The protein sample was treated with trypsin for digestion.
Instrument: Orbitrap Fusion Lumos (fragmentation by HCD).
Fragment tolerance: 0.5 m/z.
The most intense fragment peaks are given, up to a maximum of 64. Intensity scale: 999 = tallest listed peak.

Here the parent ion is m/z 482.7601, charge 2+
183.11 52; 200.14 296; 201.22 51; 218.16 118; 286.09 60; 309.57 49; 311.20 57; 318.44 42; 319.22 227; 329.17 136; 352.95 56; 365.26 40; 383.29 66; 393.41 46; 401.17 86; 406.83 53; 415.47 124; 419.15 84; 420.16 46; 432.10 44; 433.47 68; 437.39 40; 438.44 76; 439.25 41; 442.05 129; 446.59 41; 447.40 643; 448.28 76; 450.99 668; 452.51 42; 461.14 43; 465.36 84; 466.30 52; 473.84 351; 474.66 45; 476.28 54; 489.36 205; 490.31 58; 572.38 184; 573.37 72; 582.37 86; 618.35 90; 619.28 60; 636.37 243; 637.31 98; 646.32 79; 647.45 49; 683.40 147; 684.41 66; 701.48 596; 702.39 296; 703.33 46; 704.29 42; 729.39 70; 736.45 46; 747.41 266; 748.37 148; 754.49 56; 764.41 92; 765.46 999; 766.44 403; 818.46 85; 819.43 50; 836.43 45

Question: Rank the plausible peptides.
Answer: AKEM[+15.9949]GITAK [99%]

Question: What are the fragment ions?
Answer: 765.46: y7; 447.40: y8²⁺; 766.44: y7 isotope; 473.84: precursor-H2O²⁺; 200.14: b2; 747.41: b7; 636.37: y6; 319.22: y3; 489.36: y5; 329.17: b3; 218.16: y2; 637.31: y6 isotope; 618.35: y6-H2O or a6; 818.46: b8; 646.32: b6; 729.39: b7-H2O; 490.31: y5 isotope; 311.20: b3-H2O; 476.28: b4; 183.11: b2-NH3; 819.43: b8 isotope

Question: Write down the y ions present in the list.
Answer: y2, y3, y5, y6, y7 and y8.